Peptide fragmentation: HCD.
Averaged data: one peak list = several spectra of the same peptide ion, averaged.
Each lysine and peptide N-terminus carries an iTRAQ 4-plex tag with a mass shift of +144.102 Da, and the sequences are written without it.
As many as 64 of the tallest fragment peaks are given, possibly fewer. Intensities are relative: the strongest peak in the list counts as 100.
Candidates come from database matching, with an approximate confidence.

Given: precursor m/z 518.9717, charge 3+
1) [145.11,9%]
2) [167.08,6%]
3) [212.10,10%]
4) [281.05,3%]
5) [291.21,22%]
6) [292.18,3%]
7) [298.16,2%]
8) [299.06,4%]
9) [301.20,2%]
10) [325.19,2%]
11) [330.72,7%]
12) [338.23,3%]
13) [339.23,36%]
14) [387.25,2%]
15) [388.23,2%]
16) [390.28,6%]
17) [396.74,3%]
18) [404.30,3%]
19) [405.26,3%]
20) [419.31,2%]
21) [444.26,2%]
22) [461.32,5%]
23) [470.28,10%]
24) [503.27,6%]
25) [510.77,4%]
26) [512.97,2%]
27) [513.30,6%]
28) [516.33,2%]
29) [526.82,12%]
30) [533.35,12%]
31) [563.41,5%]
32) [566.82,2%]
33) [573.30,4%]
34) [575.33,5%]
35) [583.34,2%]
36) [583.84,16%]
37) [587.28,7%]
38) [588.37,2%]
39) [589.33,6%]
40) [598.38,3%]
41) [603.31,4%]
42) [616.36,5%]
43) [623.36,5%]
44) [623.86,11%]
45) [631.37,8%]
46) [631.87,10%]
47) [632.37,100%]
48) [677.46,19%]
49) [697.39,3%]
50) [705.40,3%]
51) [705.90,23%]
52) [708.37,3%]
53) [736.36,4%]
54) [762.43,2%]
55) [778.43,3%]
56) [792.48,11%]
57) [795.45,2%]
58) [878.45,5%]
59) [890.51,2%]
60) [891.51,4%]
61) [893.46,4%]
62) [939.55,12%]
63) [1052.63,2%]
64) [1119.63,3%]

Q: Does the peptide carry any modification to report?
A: Negative.

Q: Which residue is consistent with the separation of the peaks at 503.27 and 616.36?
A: The observed gap, 113.09, agrees with the residue mass of leucine or isoleucine (L/I), 113.08.

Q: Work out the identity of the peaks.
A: 291.21 is y1 +K, 563.41 is y2 +K, 677.46 is y3 +N, 339.23 is y3 2+, 792.48 is y4 +D, 396.74 is y4 2+, 939.55 is y5 +F, 470.28 is y5 2+, 1052.63 is y6 +I, 526.82 is y6 2+, 583.84 is y7 2+ +N, 632.37 is y8 2+ +P, 292.18 is b1 +F, 503.27 is b3 +PN, 616.36 is b4 +I, 878.45 is b6 +FD, 330.72 is y3-NH3 2+, 388.23 is y4-NH3 2+, 575.33 is y7-NH3 2+, 623.36 is y8-H2O 2+, 588.37 is a4, 512.97 is precursor-H2O 3+, 513.30 is precursor-NH3 3+, 212.10 is internal PN, 325.19 is internal PNI, 387.25 is internal NK, 587.28 is internal PNIFD, 145.11 is tag ion

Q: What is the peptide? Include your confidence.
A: FPNIFDNKK - 99%

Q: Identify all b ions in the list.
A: b1, b3, b4 and b6.